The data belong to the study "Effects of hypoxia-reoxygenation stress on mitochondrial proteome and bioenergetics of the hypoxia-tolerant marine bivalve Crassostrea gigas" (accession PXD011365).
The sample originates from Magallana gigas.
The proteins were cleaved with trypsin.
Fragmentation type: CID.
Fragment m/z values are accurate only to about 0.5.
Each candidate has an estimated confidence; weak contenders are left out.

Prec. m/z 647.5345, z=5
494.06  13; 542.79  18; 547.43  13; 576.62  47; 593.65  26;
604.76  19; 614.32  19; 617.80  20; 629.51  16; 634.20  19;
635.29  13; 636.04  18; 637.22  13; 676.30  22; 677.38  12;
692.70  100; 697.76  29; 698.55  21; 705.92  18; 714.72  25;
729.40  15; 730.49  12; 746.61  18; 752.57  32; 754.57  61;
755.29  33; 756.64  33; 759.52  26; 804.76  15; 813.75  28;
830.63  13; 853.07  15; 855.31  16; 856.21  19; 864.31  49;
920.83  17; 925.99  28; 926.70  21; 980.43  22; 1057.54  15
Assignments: y6 at 729.40 | y7 at 830.63 | y9 at 1057.54 | y12++ at 692.70 | y13++ at 756.64 | y14++ at 813.75 | y14+++ at 542.79 | y15++ at 864.31 | y15+++ at 576.62 | y16++ at 920.83 | y17+++ at 676.30 | y19+++ at 752.57 | b8 at 980.43 | b9++ at 547.43 | b10++ at 604.76 | b12++ at 754.57 | b15++ at 925.99 | b14-H2O++ at 853.07 | y5-H2O or y16+++ at 614.32
Possible sequences: {"AELEKDYMIDWITNQVVQNITPDLEKK": "90%"}
Modified residues: none; Calculated monoisotopic mass: 3232.6326 Da; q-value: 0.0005; Observed mass: 3232.636 Da; Order not shown by the fragments: A1-M8, V16-Q18, N19-I20, P22-K27